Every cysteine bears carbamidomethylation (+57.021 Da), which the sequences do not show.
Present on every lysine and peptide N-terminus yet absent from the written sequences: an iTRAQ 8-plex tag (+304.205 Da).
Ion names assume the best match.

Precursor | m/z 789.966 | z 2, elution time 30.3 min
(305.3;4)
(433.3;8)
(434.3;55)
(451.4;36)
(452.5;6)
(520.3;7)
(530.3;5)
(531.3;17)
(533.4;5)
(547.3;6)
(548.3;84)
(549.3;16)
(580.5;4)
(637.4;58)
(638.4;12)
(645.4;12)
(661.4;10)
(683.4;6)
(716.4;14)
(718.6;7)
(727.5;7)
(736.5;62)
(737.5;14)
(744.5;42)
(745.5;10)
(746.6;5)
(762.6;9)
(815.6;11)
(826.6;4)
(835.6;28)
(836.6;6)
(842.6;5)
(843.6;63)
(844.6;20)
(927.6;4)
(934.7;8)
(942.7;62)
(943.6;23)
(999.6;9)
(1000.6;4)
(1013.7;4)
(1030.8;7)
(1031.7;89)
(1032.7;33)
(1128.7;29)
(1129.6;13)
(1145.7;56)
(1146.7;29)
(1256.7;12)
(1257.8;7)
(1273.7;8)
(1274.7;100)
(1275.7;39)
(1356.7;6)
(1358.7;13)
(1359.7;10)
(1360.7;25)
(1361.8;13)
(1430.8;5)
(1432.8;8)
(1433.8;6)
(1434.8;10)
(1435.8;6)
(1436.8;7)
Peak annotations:
451.4	y1
580.5	y2
637.4	y3
736.5	y4
835.6	y5
934.7	y6
1031.7	y7
1145.7	y8
434.3	b1
548.3	b2
645.4	b3
744.5	b4
843.6	b5
942.7	b6
999.6	b7
1128.7	b8
433.3	y1-H2O
718.6	y4-H2O
1013.7	y7-H2O
530.3	b2-H2O
531.3	b2-NH3
727.5	b4-NH3
826.6	b5-NH3
520.3	a2
815.6	a5
452.5	y1 M+1
549.3	b2 M+1
638.4	y3 M+1
737.5	y4 M+1
745.5	b4 M+1
836.6	y5 M+1
844.6	b5 M+1
943.6	b6 M+1
1000.6	b7 M+1
1032.7	y7 M+1
1129.6	b8 M+1
1146.7	y8 M+1
What it could be:
#1 ENPVVVGEK (99%)
Theoretical neutral mass: 1577.9238 Da; Explained intensity: 73%; Backbone bonds with an ion: 8 of 8; Precursor neutral mass: 1577.917 Da; Order taken from the database: none

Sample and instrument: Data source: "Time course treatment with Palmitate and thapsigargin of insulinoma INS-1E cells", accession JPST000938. organism=Rattus rattus. Sample details: material: INS-1E insulinoma cells; strain: INS-1E. Proteins were proteolysed with trypsin. Peptides were fragmented with CID and the spectra were recorded on LTQ Orbitrap Velos. Fragments were measured at unit resolution, so match them within 0.5 m/z.